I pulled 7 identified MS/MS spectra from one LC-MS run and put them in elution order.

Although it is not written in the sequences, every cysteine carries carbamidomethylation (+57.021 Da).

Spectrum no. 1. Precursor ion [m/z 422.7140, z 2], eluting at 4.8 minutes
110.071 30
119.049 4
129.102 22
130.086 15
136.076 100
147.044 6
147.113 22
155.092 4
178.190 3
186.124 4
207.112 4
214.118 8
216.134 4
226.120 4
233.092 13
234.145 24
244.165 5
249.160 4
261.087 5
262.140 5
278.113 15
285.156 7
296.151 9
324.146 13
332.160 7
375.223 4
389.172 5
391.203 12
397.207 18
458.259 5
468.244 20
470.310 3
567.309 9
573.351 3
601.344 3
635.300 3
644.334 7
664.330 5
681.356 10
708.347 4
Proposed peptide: YNVAYSK 99%
Mass error: +0.9 ppm
Bonds covered: 6 of 6
Labelled peaks:
* 147.113 = y1
* 234.145 = y2
* 397.207 = y3
* 468.244 = y4
* 567.309 = y5
* 681.356 = y6
* 278.113 = b2
* 129.102 = y1-H2O
* 130.086 = y1-NH3
* 216.134 = y2-H2O
* 664.330 = y6-NH3
* 261.087 = b2-NH3
* 186.124 = internal-NV-CO
* 214.118 = internal-NV
* 285.156 = internal-NVA
* 136.076 = Y immonium

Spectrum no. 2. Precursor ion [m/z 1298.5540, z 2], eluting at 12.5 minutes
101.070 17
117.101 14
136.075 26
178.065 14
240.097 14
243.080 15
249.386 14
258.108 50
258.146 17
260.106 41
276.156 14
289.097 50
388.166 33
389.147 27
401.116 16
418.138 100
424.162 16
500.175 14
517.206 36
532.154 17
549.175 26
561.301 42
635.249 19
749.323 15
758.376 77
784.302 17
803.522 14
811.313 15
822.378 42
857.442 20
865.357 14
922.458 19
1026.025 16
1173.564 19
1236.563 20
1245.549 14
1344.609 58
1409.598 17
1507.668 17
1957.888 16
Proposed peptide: VCQEMYLTYGDGEEVGGM[Oxidation]WVEK 90%
Mass error: -1.3 ppm
Bonds covered: 9 of 21
Labelled peaks:
* 276.156 = y2
* 561.301 = y4
* 822.378 = y7
* 1236.563 = y11
* 260.106 = b2
* 388.166 = b3
* 517.206 = b4
* 811.313 = b6
* 1245.549 = b10
* 258.146 = y2-H2O
* 1344.609 = y13-CH4SO
* 1507.668 = y14-CH4SO
* 500.175 = b4-NH3
* 389.147 = internal-QEM
* 418.138 = internal-CQE
* 101.070 = Q immonium
* 136.075 = Y immonium

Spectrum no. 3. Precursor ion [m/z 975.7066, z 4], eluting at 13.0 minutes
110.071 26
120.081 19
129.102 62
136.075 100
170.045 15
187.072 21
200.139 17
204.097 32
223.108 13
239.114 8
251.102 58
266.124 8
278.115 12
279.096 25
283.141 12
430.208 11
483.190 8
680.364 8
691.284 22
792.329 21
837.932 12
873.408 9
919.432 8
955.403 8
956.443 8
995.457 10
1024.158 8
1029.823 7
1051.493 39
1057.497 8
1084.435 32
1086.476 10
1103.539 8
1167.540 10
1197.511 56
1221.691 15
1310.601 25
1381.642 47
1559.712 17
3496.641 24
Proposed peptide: DYFGAHTYELLAKPGQFIHTNWTGHGGSVSSSSYNA 90%
Mass error: -0.1 ppm
Bonds covered: 10 of 35
Labelled peaks:
* 204.097 = y2
* 279.096 = b2
* 483.190 = b4
* 691.284 = b6
* 792.329 = b7
* 955.403 = b8
* 1084.435 = b9
* 1197.511 = b10
* 1310.601 = b11
* 1381.642 = b12
* 187.072 = y2-NH3
* 251.102 = a2
* 200.139 = internal-AK
* 239.114 = internal-HT
* 266.124 = internal-GAH
* 278.115 = internal-YN
* 283.141 = internal-PGQ
* 430.208 = internal-PGQF
* 110.071 = H immonium
* 120.081 = F immonium
* 136.075 = Y immonium

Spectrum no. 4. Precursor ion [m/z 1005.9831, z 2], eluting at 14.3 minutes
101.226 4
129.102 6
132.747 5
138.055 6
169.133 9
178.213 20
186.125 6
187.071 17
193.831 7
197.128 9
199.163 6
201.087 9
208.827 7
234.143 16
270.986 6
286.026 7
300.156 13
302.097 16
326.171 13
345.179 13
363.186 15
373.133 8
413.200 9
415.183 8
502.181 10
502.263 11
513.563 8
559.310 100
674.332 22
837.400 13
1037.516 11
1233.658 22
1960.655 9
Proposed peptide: IGEDAEVLM[Oxidation]SLYDPVESK 90%
Mass error: +0.6 ppm
Bonds covered: 8 of 17
Labelled peaks:
* 234.143 = y2
* 363.186 = y3
* 559.310 = y5
* 674.332 = y6
* 837.400 = y7
* 1037.516 = y9
* 300.156 = b3
* 415.183 = b4
* 129.102 = y1-H2O
* 345.179 = y3-H2O
* 169.133 = internal-PV-CO
* 187.071 = internal-GE
* 197.128 = internal-PV
* 201.087 = internal-AE
* 302.097 = internal-GED
* 326.171 = internal-PVE
* 373.133 = internal-GEDA

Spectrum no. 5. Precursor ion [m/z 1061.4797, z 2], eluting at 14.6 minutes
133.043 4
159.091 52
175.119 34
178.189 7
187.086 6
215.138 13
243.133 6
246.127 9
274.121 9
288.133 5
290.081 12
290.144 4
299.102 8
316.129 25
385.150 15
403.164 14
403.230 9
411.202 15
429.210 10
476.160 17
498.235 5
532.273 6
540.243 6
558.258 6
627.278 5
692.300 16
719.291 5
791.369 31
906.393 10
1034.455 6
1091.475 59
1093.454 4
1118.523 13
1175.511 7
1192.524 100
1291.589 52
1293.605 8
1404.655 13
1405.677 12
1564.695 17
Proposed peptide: EIWECLVTGQDVCELDR 99%
Mass error: -2.8 ppm
Bonds covered: 15 of 16
Labelled peaks:
* 175.119 = y1
* 290.144 = y2
* 403.230 = y3
* 532.273 = y4
* 692.300 = y5
* 791.369 = y6
* 906.393 = y7
* 1034.455 = y8
* 1091.475 = y9
* 1192.524 = y10
* 1291.589 = y11
* 1404.655 = y12
* 1564.695 = y13
* 243.133 = b2
* 429.210 = b3
* 558.258 = b4
* 1175.511 = y10-NH3
* 411.202 = b3-H2O
* 540.243 = b4-H2O
* 215.138 = a2
* 246.127 = internal-CL-CO
* 274.121 = internal-CL
* 288.133 = internal-WE-CO
* 290.081 = internal-EC
* 316.129 = internal-WE
* 385.150 = internal-ECL-H2O
* 403.164 = internal-ECL
* 476.160 = internal-WEC
* 133.043 = C(cam) immonium
* 159.091 = W immonium

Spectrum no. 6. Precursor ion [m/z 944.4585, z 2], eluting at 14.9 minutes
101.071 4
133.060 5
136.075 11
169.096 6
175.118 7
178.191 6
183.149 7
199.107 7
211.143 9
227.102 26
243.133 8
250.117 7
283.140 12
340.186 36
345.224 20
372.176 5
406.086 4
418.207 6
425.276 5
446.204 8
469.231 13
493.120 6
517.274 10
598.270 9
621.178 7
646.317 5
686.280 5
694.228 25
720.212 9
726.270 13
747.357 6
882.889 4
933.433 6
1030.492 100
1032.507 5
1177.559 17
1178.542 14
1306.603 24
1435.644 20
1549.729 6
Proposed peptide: LPELEEFPWTEGDVAR 99%
Mass error: -1.4 ppm
Bonds covered: 12 of 15
Labelled peaks:
* 175.118 = y1
* 345.224 = y3
* 517.274 = y5
* 646.317 = y6
* 747.357 = y7
* 933.433 = y8
* 1030.492 = y9
* 1177.559 = y10
* 1306.603 = y11
* 1435.644 = y12
* 211.143 = b2
* 340.186 = b3
* 183.149 = a2
* 199.107 = internal-PE-CO
* 227.102 = internal-PE
* 243.133 = internal-EL
* 372.176 = internal-ELE
* 469.231 = internal-PELE
* 598.270 = internal-PELEE
* 686.280 = internal-PWTEGD

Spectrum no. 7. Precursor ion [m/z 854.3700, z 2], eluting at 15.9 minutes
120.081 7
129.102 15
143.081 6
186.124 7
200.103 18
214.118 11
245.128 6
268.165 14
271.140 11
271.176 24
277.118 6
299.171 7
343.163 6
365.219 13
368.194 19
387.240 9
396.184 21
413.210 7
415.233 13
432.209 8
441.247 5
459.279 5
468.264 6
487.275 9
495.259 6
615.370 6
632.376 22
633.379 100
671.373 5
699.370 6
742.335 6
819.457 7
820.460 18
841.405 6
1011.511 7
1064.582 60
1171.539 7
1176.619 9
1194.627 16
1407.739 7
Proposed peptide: FEEMCGLVMGMFTR 90%
Mass error: -2.0 ppm
Bonds covered: 5 of 13
Labelled peaks:
* 742.335 = y6
* 841.405 = y7
* 1011.511 = y9
* 1171.539 = y10
* 277.118 = b2
* 120.081 = F immonium

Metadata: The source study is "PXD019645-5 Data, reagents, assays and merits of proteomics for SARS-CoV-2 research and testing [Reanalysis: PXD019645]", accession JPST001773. Digested with trypsin. Spectra were acquired on Orbitrap Fusion Lumos.